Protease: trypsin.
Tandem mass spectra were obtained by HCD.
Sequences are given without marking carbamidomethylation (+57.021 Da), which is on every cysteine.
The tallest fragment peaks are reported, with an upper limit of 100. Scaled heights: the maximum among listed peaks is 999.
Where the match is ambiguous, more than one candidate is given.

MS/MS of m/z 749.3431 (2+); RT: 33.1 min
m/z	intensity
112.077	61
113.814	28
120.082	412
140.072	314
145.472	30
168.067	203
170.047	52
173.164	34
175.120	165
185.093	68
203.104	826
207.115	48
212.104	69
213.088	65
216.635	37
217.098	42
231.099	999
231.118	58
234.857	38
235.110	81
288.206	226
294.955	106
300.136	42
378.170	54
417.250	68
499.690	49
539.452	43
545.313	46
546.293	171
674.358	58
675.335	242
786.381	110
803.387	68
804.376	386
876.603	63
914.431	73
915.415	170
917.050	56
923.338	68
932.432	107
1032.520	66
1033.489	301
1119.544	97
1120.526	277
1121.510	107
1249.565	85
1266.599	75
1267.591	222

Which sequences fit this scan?
TEFSTQEEEQ[Deamidated]LR (prob. 99%)

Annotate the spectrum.
imm. F at 120.082, y1 at 175.120, a2 at 203.104, internal FS-CO at 207.115, b2-H2O at 213.088, internal FS-H2O at 217.098, b2 at 231.099, internal FS at 235.110, y2 at 288.206, b3 at 378.170, y3 at 417.250, y4 at 546.293, y5 at 675.335, y6-H2O at 786.381, y6 at 804.376, y7-H2O at 914.431, y7-NH3 at 915.415, y7 at 932.432, y8 at 1033.489, y9 at 1120.526, y10-H2O at 1249.565, y10 at 1267.591

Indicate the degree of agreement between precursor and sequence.
Expected m/z 749.3388; deviation +5.7 ppm.

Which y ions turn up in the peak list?
y1, y2, y3, y4, y5, y6, y7, y8, y9 and y10.

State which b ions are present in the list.
b2 and b3.